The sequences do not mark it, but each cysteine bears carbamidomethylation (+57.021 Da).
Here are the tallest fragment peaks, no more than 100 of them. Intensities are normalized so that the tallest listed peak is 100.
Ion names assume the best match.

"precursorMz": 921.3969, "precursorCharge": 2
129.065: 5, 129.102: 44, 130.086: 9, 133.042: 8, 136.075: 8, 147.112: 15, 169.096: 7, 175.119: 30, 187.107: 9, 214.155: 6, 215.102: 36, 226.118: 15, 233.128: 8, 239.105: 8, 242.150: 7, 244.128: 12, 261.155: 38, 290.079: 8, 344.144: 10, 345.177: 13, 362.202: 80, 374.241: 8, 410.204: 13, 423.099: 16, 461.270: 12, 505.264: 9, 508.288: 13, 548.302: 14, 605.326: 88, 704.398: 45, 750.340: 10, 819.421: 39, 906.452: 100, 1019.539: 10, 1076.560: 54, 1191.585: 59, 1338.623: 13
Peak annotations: y1-H2O at 129.102, y1-NH3 at 130.086, C(cam) immonium at 133.042, y1 at 147.112, a2 at 187.107, b2 at 215.102, y2-NH3 at 244.128, y2 at 261.155, EC internal at 290.079, b3 at 344.144, y3-NH3 at 345.177, y3 at 362.202, CM[Oxidation]D internal at 423.099, y4 at 461.270, y5 at 548.302, y6 at 605.326, y7 at 704.398, y8 at 819.421, y9 at 906.452, y10 at 1019.539, y11 at 1076.560, y12 at 1191.585, y13 at 1338.623
Best hit: VDECM[Oxidation]DGLSDVGSVTNK (prob. 0.99)
Theoretical neutral mass: 1840.7819 Da; Mass error: -1.4 ppm; Explained intensity: 83%; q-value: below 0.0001; Protein: GST N-terminal domain-containing protein (PANT1444_LOCUS16821, A0A7S0HRT5); Organism: Phaeocystis antarctica; Measured neutral mass: 1840.779 Da

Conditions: The sample material stems from Phaeocystis antarctica. Protein cleavage by trypsin. The peptides were measured on Q Exactive.